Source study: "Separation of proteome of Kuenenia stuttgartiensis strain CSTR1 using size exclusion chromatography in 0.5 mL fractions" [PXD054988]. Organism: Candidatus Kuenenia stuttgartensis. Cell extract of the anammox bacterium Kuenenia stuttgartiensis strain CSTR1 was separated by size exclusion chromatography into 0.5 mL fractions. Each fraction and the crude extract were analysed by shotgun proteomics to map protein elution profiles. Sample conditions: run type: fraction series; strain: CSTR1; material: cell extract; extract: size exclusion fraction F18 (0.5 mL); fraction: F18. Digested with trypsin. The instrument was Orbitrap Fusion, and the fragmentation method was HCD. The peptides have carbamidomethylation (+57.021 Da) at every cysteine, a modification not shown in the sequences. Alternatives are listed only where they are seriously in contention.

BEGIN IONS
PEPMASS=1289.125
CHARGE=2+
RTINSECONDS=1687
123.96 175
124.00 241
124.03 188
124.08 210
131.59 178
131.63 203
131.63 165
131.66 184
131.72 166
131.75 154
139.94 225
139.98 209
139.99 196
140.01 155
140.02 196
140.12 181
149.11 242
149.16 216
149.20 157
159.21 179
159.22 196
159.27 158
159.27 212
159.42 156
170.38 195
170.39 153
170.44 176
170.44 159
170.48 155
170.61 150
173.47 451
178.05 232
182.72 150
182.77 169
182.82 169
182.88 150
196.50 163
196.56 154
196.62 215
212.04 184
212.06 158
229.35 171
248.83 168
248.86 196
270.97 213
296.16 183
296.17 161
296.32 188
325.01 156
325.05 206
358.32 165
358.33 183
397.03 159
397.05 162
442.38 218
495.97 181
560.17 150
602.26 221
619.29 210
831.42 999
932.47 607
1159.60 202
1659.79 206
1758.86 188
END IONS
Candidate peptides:
#1 NSGFNVSIVDANAENITPEETSLR - 90%
PTMs: none
Calculated monoisotopic mass: 2576.2354 Da
Intensity explained: 20%
Source protein: Uncharacterized protein (KsCSTR_47630, A0A6G7GX01)
Residues: 45-68
Stretches of unproven order: N1-V6, S7-I8, D10-E14, N15-I16, P18-R24
Peaks accounted for:
b6-NH3 602.26
b6 619.29
y7 831.42
y8 932.47
y10 1159.60
y15 1659.79
y16 1758.86